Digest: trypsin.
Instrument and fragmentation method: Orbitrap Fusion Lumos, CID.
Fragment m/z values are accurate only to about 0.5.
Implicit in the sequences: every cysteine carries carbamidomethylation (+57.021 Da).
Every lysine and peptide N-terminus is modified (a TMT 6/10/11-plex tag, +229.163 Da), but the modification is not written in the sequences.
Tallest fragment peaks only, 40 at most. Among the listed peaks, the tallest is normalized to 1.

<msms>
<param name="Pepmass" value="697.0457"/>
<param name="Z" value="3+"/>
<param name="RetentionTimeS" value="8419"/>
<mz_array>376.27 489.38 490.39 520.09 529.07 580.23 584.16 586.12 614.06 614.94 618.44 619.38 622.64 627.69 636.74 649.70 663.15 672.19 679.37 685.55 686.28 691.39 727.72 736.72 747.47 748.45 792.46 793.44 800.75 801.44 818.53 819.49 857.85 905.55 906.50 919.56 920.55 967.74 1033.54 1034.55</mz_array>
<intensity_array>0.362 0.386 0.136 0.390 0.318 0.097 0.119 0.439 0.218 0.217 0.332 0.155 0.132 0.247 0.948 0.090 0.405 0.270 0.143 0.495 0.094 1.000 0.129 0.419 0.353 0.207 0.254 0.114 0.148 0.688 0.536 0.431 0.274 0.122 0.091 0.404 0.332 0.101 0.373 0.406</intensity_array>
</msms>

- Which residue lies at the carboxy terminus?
  It is lysine (K).

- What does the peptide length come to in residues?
  The peptide has 14 residues.

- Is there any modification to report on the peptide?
  The answer is no.

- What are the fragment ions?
  y1: 376.27
y2: 489.38
y2 isotope: 490.39
y7 2+: 529.07
b8 2+: 586.12
y3: 618.44
y3 isotope: 619.38
b9 2+: 636.74
y9 2+: 649.70
b10 2+: 672.19
b11 2+: 736.72
y4: 747.47
y4 isotope: 748.45
b5: 792.46
b5 isotope: 793.44
b12 2+ or y12 2+: 800.75
y5: 818.53
b13 2+: 857.85
b6: 905.55
b6 isotope: 906.50
y6: 919.56
b7: 1033.54

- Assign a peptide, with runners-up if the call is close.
  CVMATLQHTAEEIK, probability 0.99

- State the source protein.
  Exocyst complex component 2 (EXOC2, Q96KP1), residues 586 to 599.

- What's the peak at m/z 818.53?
  The signal at m/z 818.53 corresponds to y5, namely the last 5 residues (AEEIK), charge 1+.

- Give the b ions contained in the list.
  b5, b6, b7, b8, b9, b10, b11 and b13.